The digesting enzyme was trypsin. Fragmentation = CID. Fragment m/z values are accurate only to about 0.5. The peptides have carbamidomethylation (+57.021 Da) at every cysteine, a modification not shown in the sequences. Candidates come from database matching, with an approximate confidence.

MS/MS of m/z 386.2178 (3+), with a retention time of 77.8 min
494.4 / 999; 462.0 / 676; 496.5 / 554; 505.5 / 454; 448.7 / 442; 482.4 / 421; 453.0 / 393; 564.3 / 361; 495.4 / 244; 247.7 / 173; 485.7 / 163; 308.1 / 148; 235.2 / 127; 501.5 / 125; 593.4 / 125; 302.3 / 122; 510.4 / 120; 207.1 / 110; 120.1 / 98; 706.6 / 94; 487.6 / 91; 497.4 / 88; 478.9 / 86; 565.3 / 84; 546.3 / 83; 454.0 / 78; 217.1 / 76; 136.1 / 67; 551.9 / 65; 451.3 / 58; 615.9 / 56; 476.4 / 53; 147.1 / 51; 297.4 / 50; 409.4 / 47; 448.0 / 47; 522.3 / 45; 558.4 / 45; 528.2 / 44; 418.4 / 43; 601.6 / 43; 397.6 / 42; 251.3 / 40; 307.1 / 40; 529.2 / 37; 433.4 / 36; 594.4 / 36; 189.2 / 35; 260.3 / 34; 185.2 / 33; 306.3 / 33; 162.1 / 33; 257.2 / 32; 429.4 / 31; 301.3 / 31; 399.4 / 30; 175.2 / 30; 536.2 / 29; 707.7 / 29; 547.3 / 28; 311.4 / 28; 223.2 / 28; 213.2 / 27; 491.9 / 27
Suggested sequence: FSSEIVPHLK
Confidence in the match: confident, 99%
Alternatives: -
Molecular formula: C54H85N13O15 | Error: +2.4 ppm | Explained intensity: 50% | From protein: Putative aminopeptidase (Bd0755, Q6MPT6) | Residues: 272-281 | Precursor neutral mass: 1155.632 Da
Ion assignments:
147.1 y1
260.3 y2
494.4 y4
247.7 y4²⁺
593.4 y5
297.4 y5²⁺
706.6 y6
418.4 y7²⁺
462.0 y8²⁺
505.5 y9²⁺
235.2 b2
451.3 b4
564.3 b5
217.1 b2-H2O
546.3 b5-H2O
207.1 a2
120.1 Imm-F
495.4 y4 iso1
547.3 b5-H2O iso1
565.3 b5 iso1
594.4 y5 iso1
707.7 y6 iso1